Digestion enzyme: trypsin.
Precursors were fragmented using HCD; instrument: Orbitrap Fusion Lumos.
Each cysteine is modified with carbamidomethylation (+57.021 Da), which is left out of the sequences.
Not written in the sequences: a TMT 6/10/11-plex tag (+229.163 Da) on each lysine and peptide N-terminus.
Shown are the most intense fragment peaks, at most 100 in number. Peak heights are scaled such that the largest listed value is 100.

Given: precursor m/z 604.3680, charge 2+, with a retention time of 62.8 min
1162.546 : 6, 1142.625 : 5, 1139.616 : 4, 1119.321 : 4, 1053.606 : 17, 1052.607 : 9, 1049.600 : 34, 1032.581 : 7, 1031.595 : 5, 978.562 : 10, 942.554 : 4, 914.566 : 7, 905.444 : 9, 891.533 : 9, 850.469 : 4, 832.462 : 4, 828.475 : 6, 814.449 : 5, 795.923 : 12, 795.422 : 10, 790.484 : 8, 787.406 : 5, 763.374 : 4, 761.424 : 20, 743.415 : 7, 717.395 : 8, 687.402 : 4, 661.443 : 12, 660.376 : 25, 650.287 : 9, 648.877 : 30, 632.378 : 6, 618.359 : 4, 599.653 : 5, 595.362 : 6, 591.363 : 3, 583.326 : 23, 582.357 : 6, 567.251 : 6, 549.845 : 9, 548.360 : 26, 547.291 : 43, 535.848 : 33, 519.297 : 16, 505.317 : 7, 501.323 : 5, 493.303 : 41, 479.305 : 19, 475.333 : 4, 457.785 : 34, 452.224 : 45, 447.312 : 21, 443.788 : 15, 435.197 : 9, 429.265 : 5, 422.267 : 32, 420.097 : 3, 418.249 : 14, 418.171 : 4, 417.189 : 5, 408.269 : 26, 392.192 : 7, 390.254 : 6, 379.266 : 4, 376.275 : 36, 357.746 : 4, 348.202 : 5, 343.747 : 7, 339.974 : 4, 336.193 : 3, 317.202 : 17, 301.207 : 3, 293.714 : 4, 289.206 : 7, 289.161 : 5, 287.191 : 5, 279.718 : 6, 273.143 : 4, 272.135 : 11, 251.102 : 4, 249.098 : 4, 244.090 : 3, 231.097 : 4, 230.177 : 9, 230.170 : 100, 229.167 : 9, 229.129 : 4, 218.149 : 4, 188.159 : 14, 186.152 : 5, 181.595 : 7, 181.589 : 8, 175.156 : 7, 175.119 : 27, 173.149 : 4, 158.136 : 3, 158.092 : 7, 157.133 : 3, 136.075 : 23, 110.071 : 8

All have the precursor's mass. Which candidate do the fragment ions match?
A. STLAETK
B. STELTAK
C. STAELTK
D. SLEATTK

Candidate B.

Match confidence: firm
Matched peaks:
ion	m/z
intact tag	230.170
b3	547.291
y1	376.275
y3	548.360
b4	660.376
y2	447.312
b5	761.424
b1	317.202
a3	519.297
b2	418.249
y4	661.443
y6	891.533
y5	790.484
b5-H2O	743.415
a1	289.206
precursor-H2O++	595.362
a2	390.254
a4	632.378
b6-H2O	814.449
b6	832.462